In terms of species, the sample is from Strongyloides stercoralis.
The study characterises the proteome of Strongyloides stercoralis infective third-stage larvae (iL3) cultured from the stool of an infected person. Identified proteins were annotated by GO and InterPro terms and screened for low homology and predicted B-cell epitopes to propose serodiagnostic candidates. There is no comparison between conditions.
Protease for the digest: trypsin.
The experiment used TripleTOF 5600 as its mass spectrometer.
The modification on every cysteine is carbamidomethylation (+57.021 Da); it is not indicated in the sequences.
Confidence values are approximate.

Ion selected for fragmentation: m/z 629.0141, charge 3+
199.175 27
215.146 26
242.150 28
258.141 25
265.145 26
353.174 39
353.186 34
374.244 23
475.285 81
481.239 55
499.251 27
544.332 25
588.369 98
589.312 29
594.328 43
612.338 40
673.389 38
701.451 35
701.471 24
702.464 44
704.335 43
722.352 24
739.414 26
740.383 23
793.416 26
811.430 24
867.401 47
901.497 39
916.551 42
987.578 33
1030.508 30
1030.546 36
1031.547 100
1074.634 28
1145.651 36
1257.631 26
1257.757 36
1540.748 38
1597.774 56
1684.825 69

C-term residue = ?
Lysine (K)

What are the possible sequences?
EIQQLQASASQLLTVQK (90%)

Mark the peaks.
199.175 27 ?
215.146 26 ?
242.150 28 internal-IQ
258.141 25 y2-NH3+
265.145 26 ?
353.174 39 ?
353.186 34 b3-H2O+
374.244 23 y3+
475.285 81 y4+
481.239 55 b4-H2O+
499.251 27 b4+
544.332 25 ?
588.369 98 y5+
589.312 29 ?
594.328 43 b5-H2O+
612.338 40 b5+
673.389 38 ?
701.451 35 y6+
701.471 24 ?
702.464 44 ?
704.335 43 ?
722.352 24 ?
739.414 26 ?
740.383 23 b6+
793.416 26 b7-H2O+
811.430 24 b7+
867.401 47 ?
901.497 39 ?
916.551 42 y8+
987.578 33 y9+
1030.508 30 ?
1030.546 36 ?
1031.547 100 ?
1074.634 28 y10+
1145.651 36 y11+
1257.631 26 ?
1257.757 36 ?
1540.748 38 ?
1597.774 56 ?
1684.825 69 ?

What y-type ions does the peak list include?
y3, y4, y5, y6, y8, y9, y10 and y11.

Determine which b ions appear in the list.
b4, b5, b6 and b7.